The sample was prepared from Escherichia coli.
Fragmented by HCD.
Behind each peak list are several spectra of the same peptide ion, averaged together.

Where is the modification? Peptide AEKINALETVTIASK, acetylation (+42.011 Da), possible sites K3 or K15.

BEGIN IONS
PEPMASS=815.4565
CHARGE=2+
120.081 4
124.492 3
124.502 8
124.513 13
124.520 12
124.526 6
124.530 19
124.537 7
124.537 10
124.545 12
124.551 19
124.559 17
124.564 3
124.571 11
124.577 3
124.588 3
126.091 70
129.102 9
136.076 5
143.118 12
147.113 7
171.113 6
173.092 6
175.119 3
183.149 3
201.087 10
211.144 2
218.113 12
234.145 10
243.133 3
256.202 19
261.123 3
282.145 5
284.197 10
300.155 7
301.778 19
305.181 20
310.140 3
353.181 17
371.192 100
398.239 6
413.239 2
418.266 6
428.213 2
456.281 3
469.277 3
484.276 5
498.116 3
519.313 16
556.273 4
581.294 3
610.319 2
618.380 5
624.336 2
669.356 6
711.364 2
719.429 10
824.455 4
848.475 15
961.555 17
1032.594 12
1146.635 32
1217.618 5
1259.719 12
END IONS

When tested against y3 at 305.181, b3 at 371.192 and y11 at 1146.635, the placement at K3 holds and the placement at K15 does not. Modified at K3: AEK[Acetyl]INALETVTIASK.

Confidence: 99%
Fragment ions: 147.113 -> y1; 234.145 -> y2; 305.181 -> y3; 418.266 -> y4; 519.313 -> y5; 618.380 -> y6; 719.429 -> y7; 848.475 -> y8; 961.555 -> y9; 1032.594 -> y10; 1146.635 -> y11; 1259.719 -> y12; 201.087 -> b2; 371.192 -> b3; 484.276 -> b4; 669.356 -> b6; 129.102 -> y1-H2O; 353.181 -> b3-H2O; 581.294 -> b5-NH3; 173.092 -> a2; 456.281 -> a4; 243.133 -> internal LE; 256.202 -> internal K[Acetyl]I-CO; 282.145 -> internal EK[Acetyl]-H2O; 284.197 -> internal K[Acetyl]I; 300.155 -> internal EK[Acetyl]; 398.239 -> internal K[Acetyl]IN; 413.239 -> internal EK[Acetyl]I; 428.213 -> internal NALE; 469.277 -> internal K[Acetyl]INA; 126.091 -> imm(K(ac)-NH3); 143.118 -> imm(K(ac))